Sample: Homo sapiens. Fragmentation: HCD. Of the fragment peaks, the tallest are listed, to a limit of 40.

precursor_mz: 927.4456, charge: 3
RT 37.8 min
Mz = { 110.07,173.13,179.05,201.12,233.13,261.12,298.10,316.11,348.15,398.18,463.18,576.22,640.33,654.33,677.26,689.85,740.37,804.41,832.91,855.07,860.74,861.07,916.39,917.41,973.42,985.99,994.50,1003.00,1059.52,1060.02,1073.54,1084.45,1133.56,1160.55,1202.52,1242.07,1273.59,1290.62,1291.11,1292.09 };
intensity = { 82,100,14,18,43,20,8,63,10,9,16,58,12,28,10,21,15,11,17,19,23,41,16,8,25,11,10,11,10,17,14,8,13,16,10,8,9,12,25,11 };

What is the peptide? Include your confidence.
  SLPYSDFPRPLPHATQGPAATPYHC[+57.0215] 99%

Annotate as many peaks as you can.
110.07 [imm(H)], 173.13 [a2], 179.05 [y1], 201.12 [b2], 233.13 [int PY-CO], 261.12 [int PY], 298.10 [y2-H2O], 316.11 [y2], 348.15 [int PYS], 398.18 [int PYH], 463.18 [int PYSD], 576.22 [y4], 677.26 [y5], 860.74 [y23³⁺], 861.07 [y23³⁺ isotope], 916.39 [y8], 973.42 [y9], 985.99 [y18²⁺], 1059.52 [y19²⁺], 1060.02 [y19²⁺ isotope], 1084.45 [y10-NH3], 1202.52 [y11], 1242.07 [y22²⁺], 1290.62 [y23²⁺], 1291.11 [y23²⁺ isotope]